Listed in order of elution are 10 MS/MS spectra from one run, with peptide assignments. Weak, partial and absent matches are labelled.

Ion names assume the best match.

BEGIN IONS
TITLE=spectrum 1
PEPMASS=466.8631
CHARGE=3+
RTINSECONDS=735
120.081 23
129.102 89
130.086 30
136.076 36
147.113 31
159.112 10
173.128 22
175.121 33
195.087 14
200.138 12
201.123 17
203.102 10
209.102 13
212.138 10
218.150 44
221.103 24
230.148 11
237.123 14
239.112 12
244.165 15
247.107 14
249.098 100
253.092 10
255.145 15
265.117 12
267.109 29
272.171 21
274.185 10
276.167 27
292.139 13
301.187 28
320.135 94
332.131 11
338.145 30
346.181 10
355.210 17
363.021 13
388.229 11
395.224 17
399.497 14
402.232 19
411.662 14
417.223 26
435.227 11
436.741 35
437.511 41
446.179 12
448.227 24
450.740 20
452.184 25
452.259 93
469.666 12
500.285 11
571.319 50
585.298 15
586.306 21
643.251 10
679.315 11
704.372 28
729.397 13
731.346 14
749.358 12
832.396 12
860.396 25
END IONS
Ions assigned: y(1) +R at 175.121, y(3) +GN at 346.181, y(4) +A at 417.223, y(11) 3+ at 399.497, b(2) +TT at 203.102, b(5) +HFV at 586.306, imm. F at 120.081
Proposed sequence: TTHFVEGGDAGNR with a calcium ion in place of two protons (+37.947 Da); the site is not settled
Probability correct: 40%
Alternative assignments: none in contention

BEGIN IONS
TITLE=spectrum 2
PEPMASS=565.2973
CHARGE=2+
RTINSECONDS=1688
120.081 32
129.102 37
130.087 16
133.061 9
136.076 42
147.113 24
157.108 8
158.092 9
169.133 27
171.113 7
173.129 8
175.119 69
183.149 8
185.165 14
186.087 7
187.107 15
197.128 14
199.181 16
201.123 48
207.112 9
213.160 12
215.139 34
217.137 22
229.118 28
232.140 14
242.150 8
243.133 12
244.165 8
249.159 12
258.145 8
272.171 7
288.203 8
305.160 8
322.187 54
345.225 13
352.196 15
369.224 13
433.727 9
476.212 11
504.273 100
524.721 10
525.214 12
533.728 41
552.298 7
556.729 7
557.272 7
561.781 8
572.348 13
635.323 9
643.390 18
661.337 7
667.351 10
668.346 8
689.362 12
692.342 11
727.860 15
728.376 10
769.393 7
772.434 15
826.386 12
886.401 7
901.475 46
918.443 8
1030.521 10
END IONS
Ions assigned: y(1) +R at 175.119, y(2) +G at 232.140, y(3) +L at 345.225, y(5) +NI at 572.348, y(6) +A at 643.390, y(7) +E at 772.434, y(8) +E at 901.475, y(9) +E at 1030.521, b(2) +VE at 229.118, y(1)-H2O at 157.108, y(1)-NH3 at 158.092, a(2) at 201.123
Proposed sequence: VEEEANILGR
Probability correct: 99%
Alternative assignments: none in contention
Mods: none
Monoisotopic mass: 1128.5775 Da
Precursor mass error: +2.3 ppm
Intensity explained: 26%
Peptide ends: one end was not made by the enzyme
Order taken from the database: N6-I7

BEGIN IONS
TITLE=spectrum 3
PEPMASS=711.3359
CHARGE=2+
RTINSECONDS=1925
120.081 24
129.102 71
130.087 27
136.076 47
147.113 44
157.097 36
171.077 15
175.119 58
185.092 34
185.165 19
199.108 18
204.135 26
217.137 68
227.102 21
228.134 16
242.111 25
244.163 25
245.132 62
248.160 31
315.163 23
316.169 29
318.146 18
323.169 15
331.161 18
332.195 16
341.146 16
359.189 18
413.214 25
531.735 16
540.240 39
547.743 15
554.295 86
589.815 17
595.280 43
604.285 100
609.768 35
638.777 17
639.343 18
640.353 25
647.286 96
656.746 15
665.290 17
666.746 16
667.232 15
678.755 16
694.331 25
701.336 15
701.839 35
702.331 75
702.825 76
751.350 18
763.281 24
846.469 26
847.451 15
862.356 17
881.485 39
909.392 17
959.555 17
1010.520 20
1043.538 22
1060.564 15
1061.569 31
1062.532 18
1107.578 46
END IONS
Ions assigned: y(1) +K at 147.113, y(2) +G at 204.135, y(3) +Q at 332.195, y(8) at 909.392, y(10) 2+ +NA at 547.743, y(11) 2+ +I at 604.285, b(7) at 763.281, b(8) +V at 862.356, y(1)-H2O at 129.102, y(1)-NH3 at 130.087, y(3)-NH3 at 315.163, y(11)-H2O 2+ at 595.280, precursor-H2O 2+ at 702.331, precursor-NH3 2+ at 702.825
Proposed sequence: VDINAPDVEVQGK with a calcium ion in place of two protons (+37.947 Da); the site is not settled
Probability correct: 90%
Alternative assignments: none in contention

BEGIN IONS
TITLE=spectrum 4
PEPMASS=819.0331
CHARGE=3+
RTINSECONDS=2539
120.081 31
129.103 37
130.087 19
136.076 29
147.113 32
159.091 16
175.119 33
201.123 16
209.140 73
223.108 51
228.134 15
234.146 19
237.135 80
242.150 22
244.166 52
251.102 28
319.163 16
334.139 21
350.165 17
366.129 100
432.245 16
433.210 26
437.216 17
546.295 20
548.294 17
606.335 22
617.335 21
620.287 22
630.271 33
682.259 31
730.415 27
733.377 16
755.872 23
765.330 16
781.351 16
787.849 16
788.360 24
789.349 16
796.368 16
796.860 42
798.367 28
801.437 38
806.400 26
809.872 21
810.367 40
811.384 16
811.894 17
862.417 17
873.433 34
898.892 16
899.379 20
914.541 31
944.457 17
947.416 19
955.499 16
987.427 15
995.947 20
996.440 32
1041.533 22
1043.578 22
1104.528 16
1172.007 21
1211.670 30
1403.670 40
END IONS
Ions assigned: y(1) +K at 147.113, y(2) +S at 234.146, y(8) at 955.499, y(15) 2+ at 898.892, y(16) 2+ +P at 947.416, y(17) 2+ +P at 995.947, b(2) +SY at 251.102, b(3) +D at 366.129, y(1)-H2O at 129.103, y(1)-NH3 at 130.087, y(17)-NH3 2+ at 987.427, a(2) at 223.108, imm. F at 120.081, imm. Y at 136.076, y(17) 2+ isotope at 996.440
Proposed sequence: SYDVPPPPMEPDHPFYSNISK + a potassium ion in place of a proton (+37.956 Da) (site open)
Probability correct: 40%
Alternative assignments: none in contention

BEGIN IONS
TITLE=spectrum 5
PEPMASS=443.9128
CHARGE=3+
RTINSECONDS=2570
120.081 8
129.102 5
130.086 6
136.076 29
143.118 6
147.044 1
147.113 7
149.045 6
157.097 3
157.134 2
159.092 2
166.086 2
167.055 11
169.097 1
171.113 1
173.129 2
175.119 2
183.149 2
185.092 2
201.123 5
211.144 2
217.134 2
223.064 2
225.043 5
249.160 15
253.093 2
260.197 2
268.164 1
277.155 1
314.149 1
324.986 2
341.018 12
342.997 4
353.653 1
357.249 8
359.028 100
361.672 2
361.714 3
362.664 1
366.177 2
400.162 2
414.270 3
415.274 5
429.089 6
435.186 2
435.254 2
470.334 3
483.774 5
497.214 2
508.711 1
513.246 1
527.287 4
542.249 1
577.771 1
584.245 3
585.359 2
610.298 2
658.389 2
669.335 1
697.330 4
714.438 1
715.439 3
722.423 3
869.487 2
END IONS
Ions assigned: y(1) +K at 147.113, y(2) +L at 260.197, y(3) +P at 357.249, y(4) +I at 470.334, y(5) +D at 585.359, y(6) +H at 722.423, y(6) 2+ at 361.714, y(7) +F at 869.487, y(8) 2+ +P at 483.774, y(9) 2+ +S at 527.287, b(2) +YI at 277.155, y(1)-H2O at 129.102, y(1)-NH3 at 130.086, a(2) at 249.160, HDI internal at 366.177, FHD internal at 400.162, PFHD internal at 497.214, FHDI internal at 513.246, PFHDI internal at 610.298, imm. F at 120.081, imm. Y at 136.076
Proposed sequence: YISPFHDIPLK
Probability correct: 99%
Alternative assignments: none in contention
Mods: none
Monoisotopic mass: 1328.7129 Da
Precursor mass error: +2.8 ppm
Intensity explained: 34%
Peptide ends: one end was not made by the enzyme
Order taken from the database: Y1-I2

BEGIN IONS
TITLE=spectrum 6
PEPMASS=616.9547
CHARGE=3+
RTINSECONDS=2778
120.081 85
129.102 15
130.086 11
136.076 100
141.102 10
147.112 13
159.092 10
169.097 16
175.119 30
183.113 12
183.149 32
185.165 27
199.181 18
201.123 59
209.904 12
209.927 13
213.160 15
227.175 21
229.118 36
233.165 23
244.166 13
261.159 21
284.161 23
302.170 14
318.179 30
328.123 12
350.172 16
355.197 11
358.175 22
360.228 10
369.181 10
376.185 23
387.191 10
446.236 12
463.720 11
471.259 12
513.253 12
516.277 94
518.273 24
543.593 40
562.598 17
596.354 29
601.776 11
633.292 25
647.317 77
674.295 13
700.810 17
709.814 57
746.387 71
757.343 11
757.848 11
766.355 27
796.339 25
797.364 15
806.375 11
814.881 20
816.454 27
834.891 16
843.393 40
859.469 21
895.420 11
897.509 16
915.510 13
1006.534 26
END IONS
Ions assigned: y(1) +R at 175.119, y(4) +QQS at 518.273, y(5) +D at 633.292, y(7) +VY at 895.420, y(11) 2+ at 674.295, y(12) 2+ +A at 709.814, y(13) 2+ +I at 766.355, y(14) 2+ +P at 814.881, y(14) 3+ at 543.593, y(15) 2+ +G at 843.393, y(15) 3+ at 562.598, y(12)-H2O 2+ at 700.810, y(13)-H2O 2+ at 757.343, y(13)-NH3 2+ at 757.848, y(14)-NH3 2+ at 806.375, imm. Y at 136.076
Proposed sequence: YGPIADVSIVYDQQSR with a calcium ion in place of two protons (+37.947 Da) (unlocalised)
Probability correct: 90%
Alternative assignments: none in contention

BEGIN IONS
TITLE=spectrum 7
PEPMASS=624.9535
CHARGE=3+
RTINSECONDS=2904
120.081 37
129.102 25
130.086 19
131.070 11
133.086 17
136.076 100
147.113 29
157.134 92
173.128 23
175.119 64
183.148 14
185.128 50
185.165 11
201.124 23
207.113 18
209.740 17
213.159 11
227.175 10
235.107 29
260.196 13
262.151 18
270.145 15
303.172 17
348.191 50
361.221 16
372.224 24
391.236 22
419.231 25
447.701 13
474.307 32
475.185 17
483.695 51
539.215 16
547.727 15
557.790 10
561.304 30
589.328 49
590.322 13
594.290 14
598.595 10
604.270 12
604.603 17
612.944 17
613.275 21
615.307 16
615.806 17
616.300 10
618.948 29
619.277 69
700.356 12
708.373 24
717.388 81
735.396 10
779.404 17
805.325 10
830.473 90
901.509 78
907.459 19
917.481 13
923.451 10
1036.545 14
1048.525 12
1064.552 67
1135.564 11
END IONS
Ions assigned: y(1) +R at 175.119, y(5) at 561.304, y(6) +F at 708.373, y(7) +A at 779.404, y(8) +Q at 907.459, y(10) +LD at 1135.564, y(11)-H2O 2+ at 616.300, precursor-H2O 3+ at 618.948, precursor-NH3 3+ at 619.277, imm. F at 120.081
Proposed sequence: QTNLENLDQAFSVAER plus a calcium ion in place of two protons (+37.947 Da), site not determined
Probability correct: 40%
Alternative assignments: none in contention

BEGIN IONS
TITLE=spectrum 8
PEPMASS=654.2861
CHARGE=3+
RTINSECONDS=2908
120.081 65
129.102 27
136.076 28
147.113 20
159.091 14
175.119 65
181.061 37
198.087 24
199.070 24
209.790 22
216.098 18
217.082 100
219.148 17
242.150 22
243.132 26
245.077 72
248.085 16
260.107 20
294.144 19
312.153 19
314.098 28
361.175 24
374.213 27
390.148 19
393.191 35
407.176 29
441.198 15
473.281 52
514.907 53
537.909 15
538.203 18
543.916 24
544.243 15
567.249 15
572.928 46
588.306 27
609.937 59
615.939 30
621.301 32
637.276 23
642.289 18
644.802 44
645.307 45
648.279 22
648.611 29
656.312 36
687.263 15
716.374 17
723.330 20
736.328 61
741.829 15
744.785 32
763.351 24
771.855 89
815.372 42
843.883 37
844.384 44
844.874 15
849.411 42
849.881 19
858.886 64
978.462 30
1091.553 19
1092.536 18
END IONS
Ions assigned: none made
Proposed sequence: unidentified

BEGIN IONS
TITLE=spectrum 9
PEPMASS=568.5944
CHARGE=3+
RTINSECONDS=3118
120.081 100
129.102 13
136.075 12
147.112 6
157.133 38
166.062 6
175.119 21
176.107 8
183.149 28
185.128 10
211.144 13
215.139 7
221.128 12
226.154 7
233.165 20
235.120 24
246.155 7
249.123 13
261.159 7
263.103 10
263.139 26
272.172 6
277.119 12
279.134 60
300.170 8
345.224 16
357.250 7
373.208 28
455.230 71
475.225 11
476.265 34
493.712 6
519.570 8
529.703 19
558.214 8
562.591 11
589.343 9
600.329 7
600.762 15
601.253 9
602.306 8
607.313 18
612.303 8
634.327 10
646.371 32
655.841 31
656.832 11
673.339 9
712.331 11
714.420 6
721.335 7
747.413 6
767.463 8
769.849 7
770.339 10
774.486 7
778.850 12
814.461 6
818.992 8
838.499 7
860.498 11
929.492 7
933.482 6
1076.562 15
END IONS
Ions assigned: y(1) +R at 175.119, y(2) +A at 246.155, y(3) +V at 345.224, y(4) +M at 476.265, y(5) +I at 589.343, y(6) +G at 646.371, y(13) 2+ at 721.335, y(14) 2+ +D at 778.850, y(14) 3+ at 519.570, b(2) +FD at 263.103, y(13)-H2O 2+ at 712.331, y(14)-H2O 2+ at 769.849, y(14)-NH3 2+ at 770.339, precursor-H2O 3+ at 562.591, imm. F at 120.081
Proposed sequence: FDEILEASDGIMVAR with a potassium ion in place of a proton (+37.956 Da); the site is not settled
Probability correct: 90%
Alternative assignments: none in contention

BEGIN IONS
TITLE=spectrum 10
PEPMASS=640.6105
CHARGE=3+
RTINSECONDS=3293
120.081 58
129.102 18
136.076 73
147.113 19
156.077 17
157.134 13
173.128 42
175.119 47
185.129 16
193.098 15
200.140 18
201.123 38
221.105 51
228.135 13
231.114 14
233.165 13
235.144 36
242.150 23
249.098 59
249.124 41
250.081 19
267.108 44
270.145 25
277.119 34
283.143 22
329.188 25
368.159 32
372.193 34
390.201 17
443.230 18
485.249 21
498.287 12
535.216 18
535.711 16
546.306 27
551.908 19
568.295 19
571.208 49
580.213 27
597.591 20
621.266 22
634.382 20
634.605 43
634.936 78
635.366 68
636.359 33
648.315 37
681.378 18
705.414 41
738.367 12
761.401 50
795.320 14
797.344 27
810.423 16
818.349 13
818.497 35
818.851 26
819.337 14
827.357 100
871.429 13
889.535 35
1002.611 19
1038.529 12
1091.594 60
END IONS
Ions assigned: y(1) +R at 175.119, y(3) +FY at 485.249, y(4) +Y at 648.315, y(5) +L at 761.401, y(12) 2+ at 827.357, y(12) 3+ at 551.908, y(13) 3+ +H at 597.591, b(2) +EH at 267.108, b(9) 2+ at 580.213, y(12)-H2O 2+ at 818.349, y(12)-NH3 2+ at 818.851, b(2)-H2O at 249.098, b(9)-H2O 2+ at 571.208, precursor-H2O 3+ at 634.605, precursor-NH3 3+ at 634.936, imm. F at 120.081, imm. Y at 136.076
Proposed sequence: EHPWEVMPDLYFYR with a calcium ion in place of two protons (+37.947 Da) (unlocalised)
Probability correct: 40%
Alternative assignments: none in contention

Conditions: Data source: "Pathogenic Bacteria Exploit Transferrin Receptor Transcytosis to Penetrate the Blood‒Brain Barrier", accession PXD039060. The sample analysed here came from Homo sapiens. The study asks how meningitis-causing bacteria (NMEC, GBS and SPN) cross the blood-brain barrier, testing whether bacteria-containing vesicles fuse with transferrin receptor vesicles to allow transcytosis in human brain microvascular endothelial cells. Bacteria-containing vesicles were isolated magnetically from infected cells for proteomic analysis. Experimental condition: strain: HBMEC (human brain microvascular endothelial cells). The enzyme used for digestion was trypsin. Tandem mass spectra were obtained on Q Exactive HF by means of HCD fragmentation.